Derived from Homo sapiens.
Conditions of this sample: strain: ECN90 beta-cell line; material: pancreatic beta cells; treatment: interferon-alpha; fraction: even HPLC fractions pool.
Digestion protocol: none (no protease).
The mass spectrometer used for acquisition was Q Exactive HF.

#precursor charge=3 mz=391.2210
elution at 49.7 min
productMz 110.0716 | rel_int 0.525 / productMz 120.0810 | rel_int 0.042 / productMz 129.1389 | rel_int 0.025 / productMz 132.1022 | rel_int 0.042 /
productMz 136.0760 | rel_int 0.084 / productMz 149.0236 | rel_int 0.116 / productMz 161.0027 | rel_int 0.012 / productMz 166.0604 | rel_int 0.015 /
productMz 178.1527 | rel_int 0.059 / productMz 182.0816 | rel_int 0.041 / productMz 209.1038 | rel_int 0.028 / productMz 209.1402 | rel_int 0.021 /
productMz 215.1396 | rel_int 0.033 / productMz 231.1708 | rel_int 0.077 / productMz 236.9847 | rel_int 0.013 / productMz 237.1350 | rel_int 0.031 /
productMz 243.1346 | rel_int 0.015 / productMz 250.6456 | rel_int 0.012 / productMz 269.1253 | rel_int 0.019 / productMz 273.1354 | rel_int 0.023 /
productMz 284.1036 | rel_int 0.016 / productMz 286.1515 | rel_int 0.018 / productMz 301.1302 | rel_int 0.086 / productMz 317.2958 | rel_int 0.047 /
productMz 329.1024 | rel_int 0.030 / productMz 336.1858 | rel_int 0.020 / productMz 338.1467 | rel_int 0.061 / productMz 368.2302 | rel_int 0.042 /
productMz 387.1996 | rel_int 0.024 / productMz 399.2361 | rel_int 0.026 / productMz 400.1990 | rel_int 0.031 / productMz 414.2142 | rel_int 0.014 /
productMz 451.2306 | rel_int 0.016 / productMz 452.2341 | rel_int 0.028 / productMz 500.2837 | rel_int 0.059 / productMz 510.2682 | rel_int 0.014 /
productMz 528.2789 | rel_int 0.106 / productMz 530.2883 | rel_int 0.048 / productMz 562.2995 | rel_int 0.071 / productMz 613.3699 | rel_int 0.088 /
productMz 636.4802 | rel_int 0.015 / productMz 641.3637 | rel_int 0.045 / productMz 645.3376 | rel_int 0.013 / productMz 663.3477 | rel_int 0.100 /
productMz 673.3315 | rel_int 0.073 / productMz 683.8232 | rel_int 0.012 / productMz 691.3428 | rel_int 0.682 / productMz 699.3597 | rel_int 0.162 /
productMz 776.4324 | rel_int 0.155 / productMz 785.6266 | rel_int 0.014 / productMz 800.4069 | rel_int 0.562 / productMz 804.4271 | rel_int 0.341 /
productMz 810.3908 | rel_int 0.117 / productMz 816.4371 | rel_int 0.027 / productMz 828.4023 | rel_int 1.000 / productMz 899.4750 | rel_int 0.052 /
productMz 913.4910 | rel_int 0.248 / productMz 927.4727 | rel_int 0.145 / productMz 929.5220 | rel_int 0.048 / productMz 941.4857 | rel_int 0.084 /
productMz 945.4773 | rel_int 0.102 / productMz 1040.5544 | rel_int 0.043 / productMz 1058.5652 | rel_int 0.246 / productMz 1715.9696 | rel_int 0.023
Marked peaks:
- y1, 132.1022
- y2, 231.1708
- y3, 368.2302
- y7, 929.5220
- y8, 1058.5652
- b2, 243.1346
- b3, 399.2361
- b4, 528.2789
- b5, 641.3637
- b6, 804.4271
- b7, 941.4857
- b8, 1040.5544
- b4-H2O, 510.2682
- a2, 215.1396
- a4, 500.2837
- a5, 613.3699
- a6, 776.4324
- a7, 913.4910
- internal-YHV, 400.1990
- internal-LYH, 414.2142
- internal-RELY, 562.2995
- immonium H, 110.0716
- immonium Y, 136.0760
Sequence: LERELYHVI
ID confidence: 99%
Modified residues: none | Formula: C54H86N14O15 | Calculated mass: 1170.6397 Da | Explained intensity: 38% | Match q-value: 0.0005 | Source protein: DNA-directed RNA polymerase II subunit RPB1 (POLR2A, P24928) | Taxon: Homo sapiens | Measured neutral mass: 1170.641 Da